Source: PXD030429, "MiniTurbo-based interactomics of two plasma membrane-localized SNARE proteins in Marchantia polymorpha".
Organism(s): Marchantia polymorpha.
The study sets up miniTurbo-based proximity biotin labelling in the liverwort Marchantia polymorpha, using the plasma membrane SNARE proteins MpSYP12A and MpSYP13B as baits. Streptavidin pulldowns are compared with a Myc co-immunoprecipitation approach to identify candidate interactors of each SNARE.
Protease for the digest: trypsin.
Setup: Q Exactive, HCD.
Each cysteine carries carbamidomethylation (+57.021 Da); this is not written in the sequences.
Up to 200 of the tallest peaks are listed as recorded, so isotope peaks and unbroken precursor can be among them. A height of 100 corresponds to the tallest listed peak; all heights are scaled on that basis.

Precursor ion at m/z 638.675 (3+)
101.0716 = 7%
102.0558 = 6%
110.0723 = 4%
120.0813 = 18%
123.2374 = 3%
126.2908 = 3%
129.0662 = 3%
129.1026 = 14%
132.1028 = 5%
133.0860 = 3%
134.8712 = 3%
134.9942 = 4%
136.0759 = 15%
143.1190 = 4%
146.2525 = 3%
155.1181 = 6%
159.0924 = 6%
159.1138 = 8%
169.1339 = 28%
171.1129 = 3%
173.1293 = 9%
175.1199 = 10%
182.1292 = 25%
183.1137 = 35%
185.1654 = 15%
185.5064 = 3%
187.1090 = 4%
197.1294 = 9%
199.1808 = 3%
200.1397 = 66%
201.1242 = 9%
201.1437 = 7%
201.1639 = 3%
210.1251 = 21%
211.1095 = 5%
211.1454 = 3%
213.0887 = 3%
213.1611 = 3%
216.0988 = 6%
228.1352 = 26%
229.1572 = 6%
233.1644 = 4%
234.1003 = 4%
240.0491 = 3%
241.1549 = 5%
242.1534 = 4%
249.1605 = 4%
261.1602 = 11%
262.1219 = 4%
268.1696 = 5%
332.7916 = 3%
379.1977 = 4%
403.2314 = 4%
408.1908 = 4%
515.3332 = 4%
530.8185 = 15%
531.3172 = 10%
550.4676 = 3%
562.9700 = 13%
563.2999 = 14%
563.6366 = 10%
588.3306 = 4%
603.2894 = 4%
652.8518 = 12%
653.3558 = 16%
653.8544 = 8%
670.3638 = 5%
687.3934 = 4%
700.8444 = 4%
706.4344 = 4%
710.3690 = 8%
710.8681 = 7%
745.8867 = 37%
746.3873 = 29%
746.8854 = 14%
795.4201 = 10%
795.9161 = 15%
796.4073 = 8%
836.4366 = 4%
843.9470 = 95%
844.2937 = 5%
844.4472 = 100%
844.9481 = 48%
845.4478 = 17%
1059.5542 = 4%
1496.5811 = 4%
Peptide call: QVPVADEDLFRELNIR (high, 99%)
Modifications: none
Bond coverage: 9 of 15
Measured neutral mass: 1913.003 Da
Peptide ends: one end was not made by the enzyme
Order taken from the database: Q1-V2, L9-E12, L13-I15
Peak assignments: 175.1199: y1; 515.3332: y4; 530.8185: y8 2+; 588.3306: y9 2+; 652.8518: y10 2+; 710.3690: y11 2+; 745.8867: y12 2+; 795.4201: y13 2+; 843.9470: y14 2+; 562.9700: y14 3+; 228.1352: b2; 210.1251: b2-H2O; 211.1095: b2-NH3; 101.0716: a1; 200.1397: a2; 143.1190: VA-CO internal; 169.1339: VP-CO internal; 171.1129: VA internal; 197.1294: VP internal; 233.1644: LF-CO internal; 261.1602: LF internal; 102.0558: imm. E; 120.0813: imm. F; 201.1437: a2 isotope; 531.3172: y8 2+ isotope; 563.2999: y14 3+ isotope; 563.6366: y14 3+ 2nd isotope; 653.3558: y10 2+ isotope; 653.8544: y10 2+ 2nd isotope; 710.8681: y11 2+ isotope; 746.3873: y12 2+ isotope; 746.8854: y12 2+ 2nd isotope; 795.9161: y13 2+ isotope; 844.4472: y14 2+ isotope; 844.9481: y14 2+ 2nd isotope; 845.4478: y14 2+ 3rd isotope